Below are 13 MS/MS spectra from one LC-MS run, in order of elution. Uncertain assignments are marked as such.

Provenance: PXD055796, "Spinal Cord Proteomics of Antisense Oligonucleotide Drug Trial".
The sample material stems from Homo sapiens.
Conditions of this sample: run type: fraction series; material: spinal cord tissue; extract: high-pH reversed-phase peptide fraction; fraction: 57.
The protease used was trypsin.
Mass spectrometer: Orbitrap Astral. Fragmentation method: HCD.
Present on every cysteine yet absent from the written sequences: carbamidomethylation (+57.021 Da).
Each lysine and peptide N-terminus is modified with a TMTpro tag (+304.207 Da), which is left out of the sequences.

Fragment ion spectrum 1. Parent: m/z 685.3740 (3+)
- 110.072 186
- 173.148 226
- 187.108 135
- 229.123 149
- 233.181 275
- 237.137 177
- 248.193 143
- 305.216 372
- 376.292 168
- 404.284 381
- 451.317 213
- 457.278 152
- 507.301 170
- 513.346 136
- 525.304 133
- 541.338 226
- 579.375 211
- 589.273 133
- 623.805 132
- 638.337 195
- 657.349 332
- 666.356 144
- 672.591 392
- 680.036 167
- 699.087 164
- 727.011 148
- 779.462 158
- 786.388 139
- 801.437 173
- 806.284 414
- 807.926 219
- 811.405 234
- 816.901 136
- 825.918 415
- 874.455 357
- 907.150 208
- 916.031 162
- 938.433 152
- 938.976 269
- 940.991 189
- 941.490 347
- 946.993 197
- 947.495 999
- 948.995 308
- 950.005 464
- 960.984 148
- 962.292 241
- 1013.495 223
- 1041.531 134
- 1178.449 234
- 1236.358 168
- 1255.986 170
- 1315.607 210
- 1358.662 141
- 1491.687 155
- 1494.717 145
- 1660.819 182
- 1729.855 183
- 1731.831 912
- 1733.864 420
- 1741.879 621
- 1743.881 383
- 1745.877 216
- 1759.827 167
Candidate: VHAENGELVAEGAK, carrying a sodium ion in place of a proton (+21.982 Da) at an undetermined site
Assignment confidence: good
Other possibilities: none found
Measured neutral mass: 2053.100 Da
Assignments: Imm-H = 110.072 | tag ion = 305.216 | b1 = 404.284 | y1 = 451.317 | y7++ = 507.301 | a2 = 513.346 | b2 = 541.338 | y3 = 579.375 | y10++ = 657.349 | y5 = 801.437 | y13++ = 825.918 | b7 = 1041.531

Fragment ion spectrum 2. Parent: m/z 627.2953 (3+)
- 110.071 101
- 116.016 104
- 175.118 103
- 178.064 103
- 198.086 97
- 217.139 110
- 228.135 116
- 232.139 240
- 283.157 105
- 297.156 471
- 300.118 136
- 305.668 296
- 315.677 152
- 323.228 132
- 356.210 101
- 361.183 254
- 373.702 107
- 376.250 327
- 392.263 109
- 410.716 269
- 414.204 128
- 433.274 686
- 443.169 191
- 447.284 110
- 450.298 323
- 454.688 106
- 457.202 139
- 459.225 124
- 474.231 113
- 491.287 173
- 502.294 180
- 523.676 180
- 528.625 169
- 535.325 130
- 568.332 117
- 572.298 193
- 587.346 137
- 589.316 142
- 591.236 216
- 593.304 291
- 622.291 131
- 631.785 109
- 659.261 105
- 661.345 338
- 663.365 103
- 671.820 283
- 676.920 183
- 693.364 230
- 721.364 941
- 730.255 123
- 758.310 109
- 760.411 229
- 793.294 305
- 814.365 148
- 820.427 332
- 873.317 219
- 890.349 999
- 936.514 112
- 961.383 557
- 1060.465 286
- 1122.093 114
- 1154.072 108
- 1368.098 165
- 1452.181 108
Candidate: AGCQVVAPSDMMD[Dehydrated]GR
Assignment confidence: good
Other possibilities: none found
Precursor mass error: -3.7 ppm
Backbone bonds with an ion: 11 of 14
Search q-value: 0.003
Measured neutral mass: 1878.864 Da
Assignments: y1 = 175.118 | internal QV = 228.135 | y2 = 232.139 | internal PSD = 300.118 | b1 = 376.250 | b2 = 433.274 | y4-NH3 = 443.169 | y5 = 591.236 | b3 = 593.304 | a4 = 693.364 | b4 = 721.364 | y7 = 793.294 | b5 = 820.427 | y8-NH3 = 873.317 | y8 = 890.349 | y9 = 961.383

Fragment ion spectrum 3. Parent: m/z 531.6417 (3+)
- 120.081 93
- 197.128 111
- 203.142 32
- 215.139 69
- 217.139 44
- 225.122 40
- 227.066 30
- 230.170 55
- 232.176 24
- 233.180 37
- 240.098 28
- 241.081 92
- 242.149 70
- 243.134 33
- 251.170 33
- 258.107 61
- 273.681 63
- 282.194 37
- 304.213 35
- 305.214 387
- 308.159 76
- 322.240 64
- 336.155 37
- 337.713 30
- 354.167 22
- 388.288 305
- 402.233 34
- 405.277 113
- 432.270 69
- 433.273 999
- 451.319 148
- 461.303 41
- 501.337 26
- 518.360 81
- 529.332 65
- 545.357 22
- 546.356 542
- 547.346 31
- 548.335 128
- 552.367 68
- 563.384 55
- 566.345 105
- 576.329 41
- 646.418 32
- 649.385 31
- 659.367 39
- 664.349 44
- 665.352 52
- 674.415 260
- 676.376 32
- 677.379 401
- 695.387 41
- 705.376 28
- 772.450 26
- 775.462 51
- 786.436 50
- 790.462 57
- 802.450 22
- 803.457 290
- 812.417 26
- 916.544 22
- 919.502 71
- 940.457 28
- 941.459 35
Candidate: QLQELED[Dehydrated]K
Assignment confidence: tentative
Other possibilities: QLQELE[Dehydrated]DK, tentative
The doubt is over which residue is modified.
Measured neutral mass: 1591.903 Da
Assignments (first sequence): internal EL-CO = 215.139 | internal EL-H2O = 225.122 | internal ED[Dehydrated] = 227.066 | internal QE-H2O = 240.098 | internal LQ = 242.149 | internal EL = 243.134 | internal QE = 258.107 | tag ion = 305.214 | a1 = 405.277 | b1 = 433.273 | y1 = 451.319 | a2 = 518.360 | b2-NH3 = 529.332 | b2 = 546.356 | y2 = 548.335 | a3 = 646.418 | y3-H2O = 659.367 | b3 = 674.415 | y3 = 677.379 | y4-H2O = 772.450 | a4 = 775.462 | b4-NH3 = 786.436 | y4 = 790.462 | b4 = 803.457 | b5 = 916.544 | y5 = 919.502

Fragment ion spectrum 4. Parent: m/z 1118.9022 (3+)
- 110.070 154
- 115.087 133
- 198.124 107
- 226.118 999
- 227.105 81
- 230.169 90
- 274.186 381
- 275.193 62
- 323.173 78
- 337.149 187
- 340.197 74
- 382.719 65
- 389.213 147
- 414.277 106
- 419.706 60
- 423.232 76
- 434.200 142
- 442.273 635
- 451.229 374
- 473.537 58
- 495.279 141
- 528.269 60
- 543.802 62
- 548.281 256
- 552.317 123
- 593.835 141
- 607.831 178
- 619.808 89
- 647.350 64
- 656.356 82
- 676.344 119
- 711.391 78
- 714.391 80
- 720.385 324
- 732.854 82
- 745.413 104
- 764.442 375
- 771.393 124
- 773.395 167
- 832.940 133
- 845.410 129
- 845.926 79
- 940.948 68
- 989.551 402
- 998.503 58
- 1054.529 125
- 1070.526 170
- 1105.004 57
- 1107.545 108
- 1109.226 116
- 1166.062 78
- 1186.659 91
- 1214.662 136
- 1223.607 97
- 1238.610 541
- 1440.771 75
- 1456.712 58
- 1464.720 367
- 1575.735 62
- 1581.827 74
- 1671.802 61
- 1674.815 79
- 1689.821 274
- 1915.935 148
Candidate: HPPQPQPQPQPQPQPEPSPWGPLDDVR picked at isotope +1
Assignment confidence: firm
Other possibilities: none found
Backbone bonds with an ion: 14 of 26
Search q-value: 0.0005
Measured neutral mass: 3353.685 Da (M+1 peak)
Assignments: Imm-H = 110.070 | internal PQ-CO = 198.124 | internal PQ = 226.118 | y2 = 274.186 | internal PPQ = 323.173 | b4++ = 382.719 | y3 = 389.213 | a1 = 414.277 | b1 = 442.273 | internal PQPQ = 451.229 | b6++ = 495.279 | b7++ = 543.802 | internal PPQPQ = 548.281 | b8++ = 607.831 | y11++ = 619.808 | b9-H2O++ = 647.350 | b9++ = 656.356 | b10-H2O++ = 711.391 | b10++ = 720.385 | y13++ = 732.854 | b4 = 764.442 | y7 = 771.393 | b12++ = 832.940 | y15++ = 845.410 | b6 = 989.551 | y9 = 1054.529 | y19++ = 1070.526 | a8 = 1186.659 | b8 = 1214.662 | y11 = 1238.610 | y26++ = 1456.712 | y13 = 1464.720 | y14-NH3 = 1575.735 | y15-H2O = 1671.802 | y15 = 1689.821

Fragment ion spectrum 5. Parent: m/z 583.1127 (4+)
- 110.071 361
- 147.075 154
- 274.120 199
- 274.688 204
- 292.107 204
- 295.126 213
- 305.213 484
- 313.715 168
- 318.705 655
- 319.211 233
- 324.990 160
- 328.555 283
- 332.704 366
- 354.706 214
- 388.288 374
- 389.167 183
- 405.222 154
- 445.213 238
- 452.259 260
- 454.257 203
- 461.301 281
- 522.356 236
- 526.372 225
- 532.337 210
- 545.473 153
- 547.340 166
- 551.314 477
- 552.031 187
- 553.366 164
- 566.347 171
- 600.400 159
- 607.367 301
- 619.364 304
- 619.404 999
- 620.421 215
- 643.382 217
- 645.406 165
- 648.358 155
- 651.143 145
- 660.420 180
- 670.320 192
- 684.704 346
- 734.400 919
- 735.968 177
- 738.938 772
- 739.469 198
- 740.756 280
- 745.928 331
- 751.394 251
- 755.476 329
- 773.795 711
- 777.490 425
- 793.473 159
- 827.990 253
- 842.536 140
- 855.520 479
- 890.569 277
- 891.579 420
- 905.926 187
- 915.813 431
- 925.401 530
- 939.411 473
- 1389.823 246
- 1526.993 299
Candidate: M[Oxidation]VILLCNLKPAK picked at isotope +1
Assignment confidence: fair
Other possibilities: none found
Measured neutral mass: 2328.422 Da (M+1 peak)
Assignments: tag ion = 305.213 | y2 = 522.356 | b2 = 551.314 | b3-CH4SO = 600.400 | y3 = 619.404 | b4 = 777.490 | b9++ = 855.520 | b5 = 890.569 | b5 13C = 891.579

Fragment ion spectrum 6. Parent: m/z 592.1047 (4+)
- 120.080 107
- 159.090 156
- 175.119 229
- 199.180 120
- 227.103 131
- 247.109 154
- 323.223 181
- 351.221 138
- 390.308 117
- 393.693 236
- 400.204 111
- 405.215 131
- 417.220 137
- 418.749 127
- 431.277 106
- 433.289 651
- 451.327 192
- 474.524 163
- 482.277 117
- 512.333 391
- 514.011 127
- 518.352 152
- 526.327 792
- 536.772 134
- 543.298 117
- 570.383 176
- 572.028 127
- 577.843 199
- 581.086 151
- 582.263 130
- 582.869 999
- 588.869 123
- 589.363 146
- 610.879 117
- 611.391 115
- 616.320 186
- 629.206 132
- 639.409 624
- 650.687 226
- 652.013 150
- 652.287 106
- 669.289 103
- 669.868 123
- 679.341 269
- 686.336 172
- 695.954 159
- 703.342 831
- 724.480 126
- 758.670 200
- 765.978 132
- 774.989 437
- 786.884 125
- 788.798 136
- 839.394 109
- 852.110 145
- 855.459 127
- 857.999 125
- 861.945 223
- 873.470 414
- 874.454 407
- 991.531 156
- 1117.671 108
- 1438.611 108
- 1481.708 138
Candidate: QKWLLLTGISAQQNR picked at isotope +1
Assignment confidence: firm
Other possibilities: none found
Backbone bonds with an ion: 11 of 14
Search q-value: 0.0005
Measured neutral mass: 2364.390 Da (M+1 peak)
Assignments: Imm-W = 159.090 | y1 = 175.119 | y7-NH3++ = 400.204 | y3 = 417.220 | b2++ = 433.289 | b3++ = 526.327 | b4++ = 582.869 | y5 = 616.320 | b5++ = 639.409 | b6++ = 695.954 | y6 = 703.342 | b8-H2O++ = 765.978 | b8++ = 774.989 | precursor+++ = 788.798 | y8-H2O = 855.459 | y8 = 873.470

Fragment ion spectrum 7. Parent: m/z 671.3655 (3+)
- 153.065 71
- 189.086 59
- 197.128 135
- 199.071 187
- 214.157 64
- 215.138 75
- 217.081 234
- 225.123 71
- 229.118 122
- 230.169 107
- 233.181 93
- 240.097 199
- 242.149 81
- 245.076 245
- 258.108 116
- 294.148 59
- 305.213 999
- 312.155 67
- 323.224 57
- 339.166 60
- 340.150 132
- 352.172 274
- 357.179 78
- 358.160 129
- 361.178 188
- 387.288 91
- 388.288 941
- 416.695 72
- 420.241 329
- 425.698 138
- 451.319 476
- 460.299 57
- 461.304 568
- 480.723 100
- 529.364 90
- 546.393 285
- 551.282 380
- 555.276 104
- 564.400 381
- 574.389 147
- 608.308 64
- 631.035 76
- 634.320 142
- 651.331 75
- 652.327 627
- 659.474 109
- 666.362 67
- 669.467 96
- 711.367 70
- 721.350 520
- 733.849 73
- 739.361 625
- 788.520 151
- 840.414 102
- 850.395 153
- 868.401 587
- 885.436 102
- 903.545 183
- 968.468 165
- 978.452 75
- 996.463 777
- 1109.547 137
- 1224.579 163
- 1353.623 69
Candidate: none found
Measured neutral mass: 2011.075 Da

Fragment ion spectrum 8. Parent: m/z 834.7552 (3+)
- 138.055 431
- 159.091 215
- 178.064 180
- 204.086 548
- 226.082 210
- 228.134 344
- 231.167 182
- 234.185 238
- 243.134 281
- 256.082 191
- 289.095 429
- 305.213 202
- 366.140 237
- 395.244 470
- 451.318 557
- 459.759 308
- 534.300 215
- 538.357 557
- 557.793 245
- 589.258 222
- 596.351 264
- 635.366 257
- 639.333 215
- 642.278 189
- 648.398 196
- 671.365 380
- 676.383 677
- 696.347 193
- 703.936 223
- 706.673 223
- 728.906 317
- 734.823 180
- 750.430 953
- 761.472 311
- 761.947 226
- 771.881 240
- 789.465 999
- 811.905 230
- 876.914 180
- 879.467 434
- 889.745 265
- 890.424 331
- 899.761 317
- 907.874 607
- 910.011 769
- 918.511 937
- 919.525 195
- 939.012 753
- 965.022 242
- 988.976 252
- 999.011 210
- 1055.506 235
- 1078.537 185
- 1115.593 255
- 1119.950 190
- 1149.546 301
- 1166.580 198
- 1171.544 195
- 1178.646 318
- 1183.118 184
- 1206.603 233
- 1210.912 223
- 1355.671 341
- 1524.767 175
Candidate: EEILECQVMWEPDSK picked at isotope +1
Assignment confidence: firm
Other possibilities: none found
Backbone bonds with an ion: 9 of 14
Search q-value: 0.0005
Measured neutral mass: 2501.244 Da (M+1 peak)
Assignments: Imm-W = 159.091 | tag ion = 305.213 | y1 = 451.318 | y2 = 538.357 | y3-H2O = 635.366 | y8-H2O++ = 639.333 | b3 = 676.383 | y4 = 750.430 | a4 = 761.472 | b4 = 789.465 | y5 = 879.467 | b5 = 918.511 | b6 = 1078.537 | b7 = 1206.603

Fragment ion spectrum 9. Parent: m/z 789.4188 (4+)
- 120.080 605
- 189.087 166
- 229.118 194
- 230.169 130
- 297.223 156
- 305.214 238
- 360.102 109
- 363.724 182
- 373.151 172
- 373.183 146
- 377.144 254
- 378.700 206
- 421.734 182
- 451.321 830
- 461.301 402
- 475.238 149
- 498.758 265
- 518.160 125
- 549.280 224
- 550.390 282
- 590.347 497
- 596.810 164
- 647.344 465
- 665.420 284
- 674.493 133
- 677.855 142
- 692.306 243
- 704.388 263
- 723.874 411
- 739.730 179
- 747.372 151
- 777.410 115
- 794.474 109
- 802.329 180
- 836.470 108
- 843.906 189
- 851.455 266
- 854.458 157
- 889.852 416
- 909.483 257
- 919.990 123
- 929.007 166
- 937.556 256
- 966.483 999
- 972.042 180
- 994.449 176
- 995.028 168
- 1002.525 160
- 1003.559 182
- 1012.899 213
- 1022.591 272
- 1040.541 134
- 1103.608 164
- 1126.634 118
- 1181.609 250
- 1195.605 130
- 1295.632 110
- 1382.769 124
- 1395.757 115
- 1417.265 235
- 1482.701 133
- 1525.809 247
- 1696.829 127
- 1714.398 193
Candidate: GVEGGFDLSEEKFELDEDVK
Assignment confidence: firm
Other possibilities: none found
Precursor mass error: -2.5 ppm
Backbone bonds with an ion: 14 of 19
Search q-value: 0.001
Measured neutral mass: 3153.646 Da
Assignments: Imm-F = 120.080 | tag ion = 305.214 | internal DED = 360.102 | internal GGFD = 377.144 | y1 = 451.321 | b2 = 461.301 | y2 = 550.390 | b3 = 590.347 | y3 = 665.420 | b5 = 704.388 | y4 = 794.474 | b6 = 851.455 | y5 = 909.483 | b12-H2O++ = 919.990 | b12++ = 929.007 | b7 = 966.483 | y11++ = 995.028 | b13++ = 1002.525 | b10 = 1295.632

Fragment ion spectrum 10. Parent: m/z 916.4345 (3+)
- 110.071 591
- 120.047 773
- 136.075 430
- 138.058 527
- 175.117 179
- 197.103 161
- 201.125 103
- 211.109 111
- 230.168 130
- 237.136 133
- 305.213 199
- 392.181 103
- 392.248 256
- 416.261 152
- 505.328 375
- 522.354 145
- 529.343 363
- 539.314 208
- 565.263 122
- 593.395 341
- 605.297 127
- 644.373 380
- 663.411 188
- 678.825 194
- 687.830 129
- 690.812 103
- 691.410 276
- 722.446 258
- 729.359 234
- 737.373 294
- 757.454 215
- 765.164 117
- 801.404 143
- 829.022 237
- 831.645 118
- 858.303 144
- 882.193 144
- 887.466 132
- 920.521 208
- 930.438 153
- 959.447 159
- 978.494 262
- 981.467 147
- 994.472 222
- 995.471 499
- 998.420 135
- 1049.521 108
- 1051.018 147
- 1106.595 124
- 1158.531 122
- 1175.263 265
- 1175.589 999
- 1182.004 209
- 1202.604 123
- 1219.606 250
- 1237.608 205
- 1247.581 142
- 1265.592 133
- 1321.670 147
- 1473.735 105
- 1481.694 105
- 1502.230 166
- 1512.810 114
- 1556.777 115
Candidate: SLWN[Deamidated]GDTGECTDNAYIDIQLR picked at isotope +1
Assignment confidence: good
Other possibilities: none found
Backbone bonds with an ion: 12 of 20
Measured neutral mass: 2746.282 Da (M+1 peak)
Assignments: Imm-Y = 136.075 | y1 = 175.117 | tag ion = 305.213 | internal YID = 392.181 | b1 = 392.248 | y3 = 416.261 | b2 = 505.328 | y4 = 529.343 | y5 = 644.373 | a3 = 663.411 | b3 = 691.410 | y6 = 757.454 | y7 = 920.521 | b6 = 978.494 | y10-H2O = 1202.604 | b9-H2O = 1247.581 | b9 = 1265.592 | y11 = 1321.670 | y12 = 1481.694

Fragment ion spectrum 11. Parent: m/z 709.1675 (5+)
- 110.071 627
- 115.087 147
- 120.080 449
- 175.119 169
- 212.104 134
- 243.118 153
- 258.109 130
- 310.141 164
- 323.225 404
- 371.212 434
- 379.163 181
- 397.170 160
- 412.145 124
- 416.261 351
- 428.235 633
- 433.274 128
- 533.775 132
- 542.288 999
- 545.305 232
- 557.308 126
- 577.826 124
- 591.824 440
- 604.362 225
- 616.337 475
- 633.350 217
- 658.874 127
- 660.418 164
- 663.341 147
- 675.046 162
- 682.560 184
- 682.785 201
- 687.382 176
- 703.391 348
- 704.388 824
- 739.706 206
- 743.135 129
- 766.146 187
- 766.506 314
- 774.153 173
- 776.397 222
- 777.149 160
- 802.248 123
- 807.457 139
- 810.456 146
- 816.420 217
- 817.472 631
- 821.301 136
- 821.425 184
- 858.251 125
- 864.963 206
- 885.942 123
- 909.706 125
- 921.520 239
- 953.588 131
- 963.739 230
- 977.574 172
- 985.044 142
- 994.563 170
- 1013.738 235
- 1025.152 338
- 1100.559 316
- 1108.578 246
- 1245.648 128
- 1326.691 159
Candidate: QAEAILSNQEYTLAHLEPPDSLEAAEAGIR picked at isotope +1
Assignment confidence: good
Other possibilities: none found
Backbone bonds with an ion: 11 of 29
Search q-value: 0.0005
Measured neutral mass: 3540.801 Da (M+1 peak)
Assignments: Imm-H = 110.071 | y1 = 175.119 | internal EAG = 258.109 | internal PPD = 310.141 | internal PPDS = 397.170 | y4 = 416.261 | b1 = 433.274 | y5 = 545.305 | y6 = 616.337 | b3 = 633.350 | y13++ = 663.341 | y7 = 687.382 | b4 = 704.388 | y8 = 816.420 | b5 = 817.472 | b17++ = 1108.578

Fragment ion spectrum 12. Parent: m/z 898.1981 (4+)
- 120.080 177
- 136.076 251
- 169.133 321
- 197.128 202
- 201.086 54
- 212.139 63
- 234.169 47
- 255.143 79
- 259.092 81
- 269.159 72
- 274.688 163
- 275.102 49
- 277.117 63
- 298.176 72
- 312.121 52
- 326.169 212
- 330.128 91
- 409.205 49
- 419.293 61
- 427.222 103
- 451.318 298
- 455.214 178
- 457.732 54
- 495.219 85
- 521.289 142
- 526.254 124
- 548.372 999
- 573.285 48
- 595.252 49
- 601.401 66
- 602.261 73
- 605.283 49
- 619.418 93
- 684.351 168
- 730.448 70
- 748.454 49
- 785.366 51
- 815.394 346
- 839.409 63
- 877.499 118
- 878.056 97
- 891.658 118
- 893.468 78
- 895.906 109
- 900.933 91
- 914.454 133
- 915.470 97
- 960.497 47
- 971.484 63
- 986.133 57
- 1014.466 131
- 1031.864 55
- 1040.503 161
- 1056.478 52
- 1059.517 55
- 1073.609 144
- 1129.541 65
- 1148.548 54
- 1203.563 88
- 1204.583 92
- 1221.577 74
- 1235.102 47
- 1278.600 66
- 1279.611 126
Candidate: TDYMVGSYGPRAEEYEFLTPVEEAPK picked at isotope +3
Assignment confidence: good
Other possibilities: none found
Backbone bonds with an ion: 13 of 25
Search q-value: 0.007
Measured neutral mass: 3588.763 Da (M+3 peak)
Assignments: Imm-F = 120.080 | Imm-Y = 136.076 | internal PV-CO = 169.133 | internal PV = 197.128 | internal AE = 201.086 | internal EE = 259.092 | y2++ = 274.688 | internal EF = 277.117 | internal TPV = 298.176 | internal AEE-H2O = 312.121 | internal PVE = 326.169 | internal AEE = 330.128 | internal TPVE = 427.222 | y1 = 451.318 | internal PVEE = 455.214 | b2 = 521.289 | internal PVEEA = 526.254 | y2 = 548.372 | y3-H2O = 601.401 | y3 = 619.418 | b3 = 684.351 | y4-H2O = 730.448 | y4 = 748.454 | b4 = 815.394 | y5 = 877.499 | b5 = 914.454 | b6 = 971.484 | b7-H2O = 1040.503 | y7 = 1073.609 | b8-H2O = 1203.563 | b8 = 1221.577 | b9 = 1278.600 | b9 13C = 1279.611

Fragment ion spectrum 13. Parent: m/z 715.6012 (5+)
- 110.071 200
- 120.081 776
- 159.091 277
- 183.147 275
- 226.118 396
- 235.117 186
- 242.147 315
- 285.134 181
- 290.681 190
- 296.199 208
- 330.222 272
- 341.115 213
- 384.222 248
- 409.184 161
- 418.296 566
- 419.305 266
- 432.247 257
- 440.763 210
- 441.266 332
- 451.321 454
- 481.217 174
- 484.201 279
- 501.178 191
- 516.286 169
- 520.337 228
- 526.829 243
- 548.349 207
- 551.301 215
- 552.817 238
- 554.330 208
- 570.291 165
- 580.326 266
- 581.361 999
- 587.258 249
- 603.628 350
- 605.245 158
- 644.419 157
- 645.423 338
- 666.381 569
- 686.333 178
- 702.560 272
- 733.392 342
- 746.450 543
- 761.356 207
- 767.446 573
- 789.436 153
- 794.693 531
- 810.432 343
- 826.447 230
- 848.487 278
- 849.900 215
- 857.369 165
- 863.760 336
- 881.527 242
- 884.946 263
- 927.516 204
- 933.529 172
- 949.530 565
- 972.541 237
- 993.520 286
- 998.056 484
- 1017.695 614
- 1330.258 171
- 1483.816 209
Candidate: LYWLQVDNQLPGAMFPVVFHPVAPPK picked at isotope +2
Assignment confidence: good
Other possibilities: none found
Backbone bonds with an ion: 8 of 25
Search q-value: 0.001
Measured neutral mass: 3572.970 Da (M+2 peak)
Assignments: Imm-H = 110.071 | Imm-F = 120.081 | Imm-W = 159.091 | internal PGA = 226.118 | b1 = 418.296 | y1 = 451.321 | internal PVVFH = 580.326 | b2 = 581.361 | y3 = 645.423 | y11++ = 746.450 | b3 = 767.446 | y15++ = 949.530 | y16++ = 998.056